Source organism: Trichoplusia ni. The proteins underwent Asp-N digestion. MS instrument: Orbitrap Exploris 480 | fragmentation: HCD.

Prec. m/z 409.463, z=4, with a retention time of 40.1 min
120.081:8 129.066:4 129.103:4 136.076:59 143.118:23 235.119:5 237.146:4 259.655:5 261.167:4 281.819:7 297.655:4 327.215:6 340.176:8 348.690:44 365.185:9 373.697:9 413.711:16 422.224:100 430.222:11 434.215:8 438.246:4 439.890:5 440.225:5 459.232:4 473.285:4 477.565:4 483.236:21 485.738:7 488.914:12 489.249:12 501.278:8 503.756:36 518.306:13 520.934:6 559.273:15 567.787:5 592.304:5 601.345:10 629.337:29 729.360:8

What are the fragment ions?
373.697 is y5^2+ | 422.224 is y6^2+ +P | 281.819 is y6^3+ | 503.756 is y7^2+ +Y | 567.787 is y8^2+ +Q | 488.914 is y11^3+ +RSS | 327.215 is b3 +GLR | 501.278 is b5 +SS | 629.337 is b6 +Q | 592.304 is y4-NH3 | 729.360 is y5-NH3 | 365.185 is y5-NH3^2+ | 413.711 is y6-NH3^2+ | 559.273 is y8-NH3^2+ | 143.118 is a2 | 473.285 is a5 | 601.345 is a6 | 235.119 is PH internal | 459.232 is RSSQ internal | 120.081 is imm. F | 136.076 is imm. Y | 489.249 is y11^3+ isotope

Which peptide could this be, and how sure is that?
GLRSSQYPHRMRF
Match confidence: almost certain, 99%

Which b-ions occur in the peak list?
b3, b5 and b6.

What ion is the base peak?
Peak at m/z 422.224, assigned y6^2+: the last 6 residues (PHRMRF), charge 2+.

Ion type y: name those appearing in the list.
y5, y6, y7, y8 and y11.